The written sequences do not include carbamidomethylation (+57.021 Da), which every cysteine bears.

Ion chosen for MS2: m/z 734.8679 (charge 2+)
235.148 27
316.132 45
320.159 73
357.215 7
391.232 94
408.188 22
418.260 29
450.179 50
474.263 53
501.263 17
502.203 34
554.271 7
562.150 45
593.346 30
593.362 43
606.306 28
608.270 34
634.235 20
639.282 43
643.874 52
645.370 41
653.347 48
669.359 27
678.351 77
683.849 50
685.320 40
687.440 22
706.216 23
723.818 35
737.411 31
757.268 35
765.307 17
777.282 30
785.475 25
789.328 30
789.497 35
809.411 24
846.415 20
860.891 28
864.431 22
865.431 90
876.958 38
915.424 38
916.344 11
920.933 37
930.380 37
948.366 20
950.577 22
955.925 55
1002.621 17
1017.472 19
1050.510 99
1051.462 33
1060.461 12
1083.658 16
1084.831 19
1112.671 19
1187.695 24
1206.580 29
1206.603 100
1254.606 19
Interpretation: YVGVWWEMITGK, 0.99
Calculated monoisotopic mass: 1467.7221 Da; Error: -0.6 ppm; Backbone bonds with an ion: 7 of 11; Protein's organism: Flavobacterium johnsoniae; Observed mass: 1467.721 Da
Annotated peaks:
1206.603: y10
1050.510: y8
678.351: y6
320.159: b3
653.347: y11 2+
1051.462: b8
418.260: y4
235.148: a2
864.431: y7
846.415: y7-H2O

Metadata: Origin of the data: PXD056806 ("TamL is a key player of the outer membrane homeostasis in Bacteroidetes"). Taxonomy: Flavobacterium johnsoniae. The sample: medium: CYE medium. Digestion protease: trypsin. Tandem mass spectra were obtained on timsTOF Pro.